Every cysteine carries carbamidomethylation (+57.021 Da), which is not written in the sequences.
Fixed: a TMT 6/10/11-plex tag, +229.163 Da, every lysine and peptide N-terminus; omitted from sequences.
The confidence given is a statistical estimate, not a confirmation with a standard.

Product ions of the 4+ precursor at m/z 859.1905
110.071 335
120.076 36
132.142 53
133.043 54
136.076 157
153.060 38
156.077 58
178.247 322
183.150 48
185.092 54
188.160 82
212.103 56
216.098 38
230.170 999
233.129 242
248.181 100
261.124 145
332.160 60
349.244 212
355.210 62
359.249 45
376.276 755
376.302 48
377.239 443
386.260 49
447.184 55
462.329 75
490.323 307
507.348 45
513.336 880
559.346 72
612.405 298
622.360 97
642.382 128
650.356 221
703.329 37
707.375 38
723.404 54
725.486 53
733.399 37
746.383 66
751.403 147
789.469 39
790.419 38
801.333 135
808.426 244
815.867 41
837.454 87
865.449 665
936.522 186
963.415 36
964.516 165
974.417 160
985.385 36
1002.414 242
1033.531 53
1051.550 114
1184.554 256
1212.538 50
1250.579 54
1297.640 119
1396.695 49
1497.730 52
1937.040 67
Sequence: FLCTGGVSPYADPNTCRGDSGGPLIVHK - highly likely
PTMs: only the fixed ones
Elemental formula: C144[13C]8H239N39[15N]2O45S2
Calculated monoisotopic mass: 3432.7324 Da
Matched intensity: 74%
Bonds covered: 13 of 27
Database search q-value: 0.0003
Protein's organism: Homo sapiens
Peak assignments:
ion	m/z
y1	376.276
y2	513.336
y3	612.405
y4	725.486
y16	1937.040
b1	377.239
b2	490.323
b3	650.356
b4	751.403
b5	808.426
b6	865.449
b7	964.516
b8	1051.550
b12	1497.730
y1-17	359.249
b4-18	733.399
b5-18	790.419
b8-18	1033.531
a1	349.244
a2	462.329
a3	622.360
a4	723.404
a6	837.454
a7	936.522
internal-SP	185.092
internal-PN	212.103
internal-NT	216.098
internal-PY-28	233.129
internal-PY	261.124
internal-PYA	332.160
immonium H	110.071
immonium C(cam)	133.043
immonium Y	136.076
tag ion	230.170

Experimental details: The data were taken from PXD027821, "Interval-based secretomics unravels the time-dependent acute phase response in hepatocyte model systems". Species sampled: Homo sapiens. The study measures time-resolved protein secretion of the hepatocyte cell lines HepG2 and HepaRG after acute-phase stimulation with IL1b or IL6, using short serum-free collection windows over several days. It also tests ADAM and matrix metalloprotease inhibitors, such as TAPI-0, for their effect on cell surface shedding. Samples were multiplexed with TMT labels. Secretomes dried, processed by SP3, digested with trypsin/LysC, TMT-labelled, pooled, high-pH reversed-phase fractionated into 8 fractions; nanoLC C18 50 cm, DDA on Q Exactive Plus or Orbitrap Fusion Lumos. Sample details: material: secretome (cell culture supernatant). The sample was digested using trypsin.